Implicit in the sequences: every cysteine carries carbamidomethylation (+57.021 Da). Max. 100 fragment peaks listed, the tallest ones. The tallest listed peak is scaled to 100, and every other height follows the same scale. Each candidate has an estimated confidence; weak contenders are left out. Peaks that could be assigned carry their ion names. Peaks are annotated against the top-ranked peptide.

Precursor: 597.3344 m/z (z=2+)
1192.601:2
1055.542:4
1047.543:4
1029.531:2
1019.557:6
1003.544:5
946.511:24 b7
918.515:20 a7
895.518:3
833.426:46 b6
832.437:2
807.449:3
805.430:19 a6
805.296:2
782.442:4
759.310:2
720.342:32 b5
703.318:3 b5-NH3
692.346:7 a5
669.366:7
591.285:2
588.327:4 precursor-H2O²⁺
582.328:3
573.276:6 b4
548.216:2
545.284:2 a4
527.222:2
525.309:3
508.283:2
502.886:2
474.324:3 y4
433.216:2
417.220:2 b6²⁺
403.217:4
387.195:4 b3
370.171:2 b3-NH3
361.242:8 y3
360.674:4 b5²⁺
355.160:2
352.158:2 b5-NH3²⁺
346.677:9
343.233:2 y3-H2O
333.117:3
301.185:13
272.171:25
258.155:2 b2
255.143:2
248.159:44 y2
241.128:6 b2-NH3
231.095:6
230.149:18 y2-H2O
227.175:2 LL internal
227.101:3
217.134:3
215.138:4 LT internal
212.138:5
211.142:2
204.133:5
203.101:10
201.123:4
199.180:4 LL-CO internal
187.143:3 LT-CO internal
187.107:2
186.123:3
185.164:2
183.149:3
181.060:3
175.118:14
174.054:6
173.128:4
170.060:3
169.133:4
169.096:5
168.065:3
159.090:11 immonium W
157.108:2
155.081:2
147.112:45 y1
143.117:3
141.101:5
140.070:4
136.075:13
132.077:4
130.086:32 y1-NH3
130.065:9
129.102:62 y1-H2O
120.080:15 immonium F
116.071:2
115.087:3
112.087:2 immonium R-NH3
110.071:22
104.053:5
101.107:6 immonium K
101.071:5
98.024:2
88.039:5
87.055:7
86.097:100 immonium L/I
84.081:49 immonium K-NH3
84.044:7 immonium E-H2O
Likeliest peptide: TREWFLLTK (very high)
Theoretical neutral mass: 1192.6604 Da; Error: -5.2 ppm; Matched intensity: 66%; Bond coverage: 7 of 8; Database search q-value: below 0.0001; Protein: Chlorite dismutase (cld2, A0A0K2GDB5); Residues: 146-154

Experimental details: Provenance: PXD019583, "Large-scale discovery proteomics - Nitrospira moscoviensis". The biological source of the sample is Nitrospira moscoviensis. Sample conditions: run type: fraction series; strain: M-1; genome: NZ_CP011801.1; material: cells; medium: NOB mineral salts medium with nitrite; setting: membrane bioreactor, steady state; extract: soluble protein fraction, high pH reversed-phase fractionated; fraction: high pH fraction 6. The proteins were cleaved with trypsin. The measurements were made on Q Exactive.